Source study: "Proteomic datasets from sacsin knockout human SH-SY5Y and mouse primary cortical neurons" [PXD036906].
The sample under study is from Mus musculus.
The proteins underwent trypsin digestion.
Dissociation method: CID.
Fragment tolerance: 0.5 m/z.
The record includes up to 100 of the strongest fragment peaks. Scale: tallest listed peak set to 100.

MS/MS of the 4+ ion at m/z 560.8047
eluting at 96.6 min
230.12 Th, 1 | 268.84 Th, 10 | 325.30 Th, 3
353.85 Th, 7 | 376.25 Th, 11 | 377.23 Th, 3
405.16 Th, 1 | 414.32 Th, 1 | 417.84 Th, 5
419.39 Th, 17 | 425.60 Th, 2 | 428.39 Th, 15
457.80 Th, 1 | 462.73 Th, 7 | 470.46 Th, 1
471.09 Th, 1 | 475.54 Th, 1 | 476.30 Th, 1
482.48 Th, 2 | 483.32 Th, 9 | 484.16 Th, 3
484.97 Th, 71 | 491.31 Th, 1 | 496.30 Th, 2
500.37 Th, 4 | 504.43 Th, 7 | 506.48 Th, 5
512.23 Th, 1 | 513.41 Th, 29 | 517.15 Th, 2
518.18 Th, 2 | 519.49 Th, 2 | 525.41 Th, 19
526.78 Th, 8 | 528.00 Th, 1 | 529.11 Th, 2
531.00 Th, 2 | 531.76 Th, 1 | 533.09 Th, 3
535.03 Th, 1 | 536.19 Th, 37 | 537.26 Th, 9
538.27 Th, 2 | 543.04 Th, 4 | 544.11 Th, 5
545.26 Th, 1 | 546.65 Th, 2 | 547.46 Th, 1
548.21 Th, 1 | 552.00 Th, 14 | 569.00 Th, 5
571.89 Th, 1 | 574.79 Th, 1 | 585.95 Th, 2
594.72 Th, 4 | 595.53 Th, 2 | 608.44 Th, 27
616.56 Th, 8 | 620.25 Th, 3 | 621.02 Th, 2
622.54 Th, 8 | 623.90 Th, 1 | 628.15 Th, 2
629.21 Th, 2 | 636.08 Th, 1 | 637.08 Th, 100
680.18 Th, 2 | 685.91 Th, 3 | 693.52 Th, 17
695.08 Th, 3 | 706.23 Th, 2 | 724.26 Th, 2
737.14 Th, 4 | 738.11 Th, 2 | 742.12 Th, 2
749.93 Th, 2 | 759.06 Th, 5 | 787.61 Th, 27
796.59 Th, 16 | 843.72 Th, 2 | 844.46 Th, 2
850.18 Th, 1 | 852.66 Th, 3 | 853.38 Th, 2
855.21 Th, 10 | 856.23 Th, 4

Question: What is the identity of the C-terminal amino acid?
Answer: Lysine, symbol K.

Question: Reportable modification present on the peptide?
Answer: Yes; a TMT 6/10/11-plex tag on the N-terminus, carbamidomethylation on C15 and a TMT 6/10/11-plex tag on K16.

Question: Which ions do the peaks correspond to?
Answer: y(9)++ 637.08 | b(7)++ 484.97 | y(2) 536.19 | b(8)++ 513.41 | y(8)++ 608.44 | y(10)++ 693.52 | b(13)++ 796.59 | b(6)++ 428.39 | y(1) 376.25 | y(2)++ 268.84 | b(6) 855.21 | y(6)++ 483.32 | y(2) iso1 537.26 | b(3) 544.11 | b(9)++ 594.72 | b(6) iso1 856.23 | y(1) iso1 377.23 | y(4) 706.23 | b(3) iso1 545.26

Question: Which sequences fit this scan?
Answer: (+229.16)-GWAPTLIGYSMQGLC(+57.02)K(+229.16)
Reliability: almost certain, 99%

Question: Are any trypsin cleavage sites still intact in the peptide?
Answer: Count: 0.

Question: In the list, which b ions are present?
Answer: b3, b6, b7, b8, b9 and b13.

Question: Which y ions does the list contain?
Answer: y1, y2, y4, y6, y8, y9 and y10.

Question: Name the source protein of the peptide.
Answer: Solute carrier family 25 member 3 (Slc25a3, Q8VEM8), residues 117 to 132.